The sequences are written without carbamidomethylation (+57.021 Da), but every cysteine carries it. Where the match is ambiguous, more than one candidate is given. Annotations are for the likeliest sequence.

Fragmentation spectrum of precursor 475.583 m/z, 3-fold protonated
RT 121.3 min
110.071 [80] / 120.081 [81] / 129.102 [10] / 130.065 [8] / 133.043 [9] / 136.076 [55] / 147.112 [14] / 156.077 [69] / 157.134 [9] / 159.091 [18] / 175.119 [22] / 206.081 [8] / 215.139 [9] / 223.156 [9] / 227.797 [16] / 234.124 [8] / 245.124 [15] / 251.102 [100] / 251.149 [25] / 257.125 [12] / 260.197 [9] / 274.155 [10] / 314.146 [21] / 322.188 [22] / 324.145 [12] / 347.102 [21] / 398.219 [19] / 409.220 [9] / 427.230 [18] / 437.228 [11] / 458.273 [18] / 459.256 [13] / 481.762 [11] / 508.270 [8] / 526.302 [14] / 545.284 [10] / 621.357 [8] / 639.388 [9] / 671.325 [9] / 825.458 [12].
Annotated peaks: 251.10 a2, 110.07 Imm-H, 156.08 y1, 136.08 Imm-Y, 251.15 int(LH), 322.19 int(ALH), 314.15 y3, 159.09 Imm-W, 427.23 y4, 526.30 y5, 825.46 y7, 324.15 int(HW), 257.13 y2, 437.23 int(LHW), 481.76 y8(2+), 639.39 y6, 409.22 y4-18, 223.16 int(LH-28), 508.27 int(ALHW)
Leading candidate: DYALHWLVLGTH (prob. 99%)
PTMs: none | Explained intensity: 61% | Cleavages seen: 8 of 11 | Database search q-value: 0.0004 | Source protein: Histone-binding protein RBBP7 (Rbbp7, Q60973) | Precursor neutral mass: 1423.727 Da | Termini: one end was not made by the enzyme | Residues whose order the peaks leave open: D1-L4

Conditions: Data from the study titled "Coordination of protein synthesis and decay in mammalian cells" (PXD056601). Organism: Mus musculus. For digestion, trypsin was used. Fragmentation: HCD; instrument: Orbitrap Exploris 480.